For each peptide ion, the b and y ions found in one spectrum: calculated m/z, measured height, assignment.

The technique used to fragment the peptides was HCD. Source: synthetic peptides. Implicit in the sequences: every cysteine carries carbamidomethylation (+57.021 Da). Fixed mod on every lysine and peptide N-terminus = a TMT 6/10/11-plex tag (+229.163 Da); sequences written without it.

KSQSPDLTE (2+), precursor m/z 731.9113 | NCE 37
148.060 = 3 = y1 | 249.108 = 5 = y2 | 445.279 = 13 = b4^2+ | 551.319 = 100 = b6^2+ | 574.272 = 2 = y5 | 587.428 = 3 = b1 | 607.861 = 13 = b7^2+ | 658.385 = 6 = b8^2+ | 674.460 = 2 = b2 | 802.519 = 3 = b3
889.551 = 4 = b4 | 1101.630 = 4 = b6

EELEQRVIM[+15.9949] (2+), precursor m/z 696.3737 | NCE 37
166.053 = 17 = y1 | 279.137 = 6 = y2 | 359.213 = 25 = b1 | 488.255 = 57 = b2 | 507.775 = 81 = b6^2+ | 557.309 = 29 = b7^2+ | 601.339 = 58 = b3 | 613.851 = 29 = b8^2+ | 662.365 = 9 = y5 | 730.382 = 100 = b4
858.441 = 30 = b5 | 904.492 = 3 = y7 | 1014.542 = 1 = b6 | 1033.535 = 2 = y8 | 1113.610 = 3 = b7

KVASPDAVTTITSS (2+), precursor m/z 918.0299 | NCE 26
193.082 = 3 = y2 | 294.130 = 7 = y3 | 407.214 = 3 = y4 | 508.261 = 3 = y5 | 564.345 = 13 = b7^2+ | 587.428 = 3 = b1 | 609.309 = 3 = y6 | 613.879 = 42 = b8^2+ | 664.403 = 46 = b9^2+ | 686.497 = 3 = b2
714.927 = 100 = b10^2+ | 771.469 = 67 = b11^2+ | 821.993 = 76 = b12^2+ | 844.566 = 9 = b4 | 865.509 = 13 = b13^2+ | 991.494 = 1 = y10 | 1056.645 = 4 = b6 | 1127.682 = 4 = b7 | 1226.751 = 13 = b8 | 1327.799 = 6 = b9
1428.846 = 3 = b10

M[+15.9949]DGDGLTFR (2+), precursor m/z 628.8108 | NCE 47
175.119 = 82 = y1 | 322.187 = 21 = y2 | 377.206 = 4 = b1 | 423.235 = 6 = y3 | 492.233 = 2 = b2 | 593.341 = 100 = y5 | 708.367 = 5 = y6 | 765.389 = 31 = y7 | 834.386 = 5 = b6 | 880.416 = 10 = y8

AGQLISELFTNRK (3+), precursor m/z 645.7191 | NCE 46
120.081 = 22 = imm F | 266.692 = 2 = y2^2+ | 301.207 = 20 = b1 | 323.714 = 2 = y3^2+ | 358.229 = 24 = b2 | 374.237 = 2 = y4^2+ | 376.276 = 38 = y1 | 486.287 = 100 = b3 | 504.314 = 8 = y6^2+ | 532.377 = 2 = y2
599.371 = 70 = b4 | 612.351 = 5 = y8^2+ | 646.420 = 4 = y3 | 668.893 = 2 = y9^2+ | 712.456 = 21 = b5 | 725.435 = 1 = y10^2+ | 747.467 = 4 = y4 | 789.464 = 5 = y11^2+ | 799.488 = 15 = b6 | 817.975 = 2 = y12^2+
894.536 = 6 = y5 | 928.530 = 17 = b7 | 1007.620 = 6 = y6 | 1041.614 = 5 = b8 | 1136.662 = 3 = y7 | 1188.683 = 1 = b9 | 1223.695 = 12 = y8 | 1336.779 = 5 = y9 | 1403.773 = 2 = b11 | 1449.863 = 2 = y10

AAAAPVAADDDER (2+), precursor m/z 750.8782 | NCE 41
175.119 = 34 = y1 | 301.207 = 27 = b1 | 304.162 = 100 = y2 | 372.244 = 35 = b2 | 419.188 = 21 = y3 | 443.282 = 55 = b3 | 514.319 = 51 = b4 | 534.215 = 22 = y4 | 611.371 = 4 = b5 | 649.242 = 3 = y5
710.440 = 12 = b6 | 720.279 = 3 = y6 | 781.477 = 5 = b7 | 791.317 = 4 = y7 | 852.514 = 2 = b8 | 890.385 = 2 = y8 | 967.541 = 2 = b9 | 987.438 = 16 = y9 | 1058.475 = 6 = y10 | 1082.568 = 2 = b10
1129.512 = 6 = y11 | 1197.595 = 3 = b11 | 1200.549 = 6 = y12 | 1326.637 = 2 = b12

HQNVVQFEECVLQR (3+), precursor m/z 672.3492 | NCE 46
175.119 = 32 = y1 | 184.118 = 10 = b1^2+ | 248.147 = 49 = b2^2+ | 303.178 = 8 = y2 | 305.169 = 100 = b3^2+ | 354.703 = 16 = b4^2+ | 367.229 = 80 = b1 | 404.237 = 1 = b5^2+ | 416.262 = 10 = y3 | 495.288 = 40 = b2
515.330 = 6 = y4 | 609.331 = 58 = b3 | 675.361 = 11 = y5 | 708.399 = 19 = b4 | 804.403 = 10 = y6 | 807.467 = 6 = b5 | 933.446 = 6 = y7 | 935.526 = 1 = b6 | 1080.514 = 5 = y8 | 1208.573 = 2 = y9

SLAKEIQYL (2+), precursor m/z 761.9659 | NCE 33
132.102 = 2 = y1 | 295.165 = 4 = y2 | 317.202 = 10 = b1 | 423.224 = 1 = y3 | 429.794 = 7 = b4^2+ | 430.286 = 9 = b2 | 494.316 = 37 = b5^2+ | 501.323 = 6 = b3 | 550.858 = 38 = b6^2+ | 614.887 = 100 = b7^2+
696.419 = 41 = b8^2+ | 858.581 = 1 = b4 | 987.624 = 4 = b5 | 1022.608 = 2 = y6 | 1093.646 = 3 = y7 | 1100.708 = 3 = b6 | 1206.729 = 3 = y8 | 1228.767 = 1 = b7

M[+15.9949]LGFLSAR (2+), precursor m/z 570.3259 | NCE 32
175.119 = 100 = y1 | 246.156 = 9 = y2 | 333.188 = 7 = y3 | 377.206 = 22 = b1 | 446.272 = 7 = y4 | 490.290 = 6 = b2 | 547.311 = 11 = b3 | 593.341 = 9 = y5 | 650.362 = 48 = y6 | 694.380 = 31 = b4
763.446 = 53 = y7 | 807.464 = 25 = b5 | 894.496 = 19 = b6 | 965.533 = 9 = b7

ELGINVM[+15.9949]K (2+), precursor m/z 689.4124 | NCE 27
359.213 = 100 = b1 | 376.276 = 40 = y1 | 472.297 = 76 = b2 | 510.310 = 9 = y7^2+ | 523.311 = 23 = y2 | 529.318 = 34 = b3 | 622.380 = 23 = y3 | 642.402 = 63 = b4 | 736.422 = 42 = y4 | 756.445 = 38 = b5
849.507 = 7 = y5 | 855.514 = 26 = b6 | 906.528 = 31 = y6 | 1002.549 = 9 = b7 | 1019.612 = 24 = y7

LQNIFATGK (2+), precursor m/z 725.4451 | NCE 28
343.254 = 100 = b1 | 376.276 = 20 = y1 | 433.297 = 45 = y2 | 471.313 = 53 = b2 | 534.345 = 44 = y3 | 554.322 = 5 = y8^2+ | 585.356 = 44 = b3 | 605.382 = 49 = y4 | 698.440 = 81 = b4 | 752.450 = 96 = y5
845.508 = 25 = b5 | 916.545 = 20 = b6 | 979.577 = 24 = y7 | 1107.636 = 33 = y8

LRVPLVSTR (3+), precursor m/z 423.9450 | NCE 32
175.119 = 47 = y1 | 231.637 = 2 = y4^2+ | 250.181 = 100 = b2^2+ | 276.167 = 6 = y2 | 299.716 = 12 = b3^2+ | 336.706 = 25 = y6^2+ | 343.254 = 11 = b1 | 348.242 = 8 = b4^2+ | 363.199 = 44 = y3 | 404.784 = 22 = b5^2+
454.318 = 34 = b6^2+ | 462.267 = 88 = y4 | 464.290 = 3 = y8^2+ | 497.834 = 37 = b7^2+ | 499.355 = 5 = b2 | 548.358 = 24 = b8^2+ | 575.351 = 37 = y5 | 672.404 = 90 = y6 | 771.472 = 15 = y7 | 808.561 = 3 = b5
907.629 = 3 = b6 | 994.661 = 2 = b7

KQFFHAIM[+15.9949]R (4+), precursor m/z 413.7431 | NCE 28
175.119 = 10 = y1 | 253.641 = 6 = y4^2+ | 294.218 = 4 = b1^2+ | 322.171 = 14 = y5^2+ | 358.247 = 39 = b2^2+ | 382.899 = 88 = b5^3+ | 406.578 = 29 = b6^3+ | 431.781 = 73 = b3^2+ | 435.238 = 10 = y3 | 444.273 = 4 = b7^3+
493.285 = 2 = b8^3+ | 505.315 = 100 = b4^2+ | 506.276 = 16 = y4 | 573.845 = 18 = b5^2+ | 609.363 = 4 = b6^2+ | 643.334 = 4 = y5